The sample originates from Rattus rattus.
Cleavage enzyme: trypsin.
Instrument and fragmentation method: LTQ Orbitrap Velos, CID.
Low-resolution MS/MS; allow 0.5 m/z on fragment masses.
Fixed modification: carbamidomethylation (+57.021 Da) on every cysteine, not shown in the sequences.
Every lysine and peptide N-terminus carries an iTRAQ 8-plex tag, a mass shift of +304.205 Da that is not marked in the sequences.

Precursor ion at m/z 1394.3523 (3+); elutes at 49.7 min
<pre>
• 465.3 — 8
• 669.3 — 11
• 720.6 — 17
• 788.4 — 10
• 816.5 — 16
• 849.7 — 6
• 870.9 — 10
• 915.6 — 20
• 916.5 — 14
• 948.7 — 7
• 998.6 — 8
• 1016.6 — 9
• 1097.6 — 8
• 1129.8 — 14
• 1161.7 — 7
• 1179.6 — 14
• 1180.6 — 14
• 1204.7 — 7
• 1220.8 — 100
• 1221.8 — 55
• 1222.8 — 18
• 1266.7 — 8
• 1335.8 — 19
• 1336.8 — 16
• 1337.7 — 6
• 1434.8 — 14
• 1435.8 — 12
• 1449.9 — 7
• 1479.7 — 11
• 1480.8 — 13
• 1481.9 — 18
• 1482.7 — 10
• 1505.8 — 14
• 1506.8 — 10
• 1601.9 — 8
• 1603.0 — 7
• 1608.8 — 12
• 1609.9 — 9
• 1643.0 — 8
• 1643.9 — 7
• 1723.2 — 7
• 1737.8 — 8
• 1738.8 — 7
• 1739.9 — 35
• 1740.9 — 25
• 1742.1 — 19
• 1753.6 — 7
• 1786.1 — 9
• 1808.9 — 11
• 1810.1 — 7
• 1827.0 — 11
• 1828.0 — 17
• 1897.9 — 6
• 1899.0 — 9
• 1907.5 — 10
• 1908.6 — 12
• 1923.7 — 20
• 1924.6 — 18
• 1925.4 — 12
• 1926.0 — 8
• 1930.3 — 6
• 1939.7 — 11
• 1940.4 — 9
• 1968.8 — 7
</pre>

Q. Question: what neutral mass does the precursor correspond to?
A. 4180.035 Da, obtained as 3 × (m/z − 1.00728).

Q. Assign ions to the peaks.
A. {"720.6": "y3 +LKR", "849.7": "y4 +E", "948.7": "y5 +V", "1220.8": "y8 +GNT", "1335.8": "y9 +D", "1434.8": "y10 +V", "1505.8": "y11 +A", "1643.0": "y12 +H", "1739.9": "y13 +P", "1827.0": "y14 +S", "1897.9": "y15 +A", "1129.8": "y19^2+", "465.3": "b1 +C", "669.3": "b3 +FG", "816.5": "b4 +F", "915.6": "b5 +V", "1016.6": "b6 +T", "1179.6": "b7 +Y", "1266.7": "b8 +S", "1479.7": "b10 +NV", "1608.8": "b11 +E", "1737.8": "b12 +E", "1808.9": "b13 +A", "1923.7": "b14 +D", "998.6": "b6-H2O", "1161.7": "b7-H2O", "788.4": "a4", "916.5": "b5 isotope", "1336.8": "y9 isotope", "1435.8": "y10 isotope", "1506.8": "y11 isotope", "1609.9": "b11 isotope", "1643.9": "y12 isotope", "1738.8": "b12 isotope", "1740.9": "y13 isotope", "1924.6": "b14 isotope"}

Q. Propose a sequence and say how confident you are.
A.
* CFGFVTYSNVEEADAAM(ox)AASPHAVDGNTVELKR - confident, 99%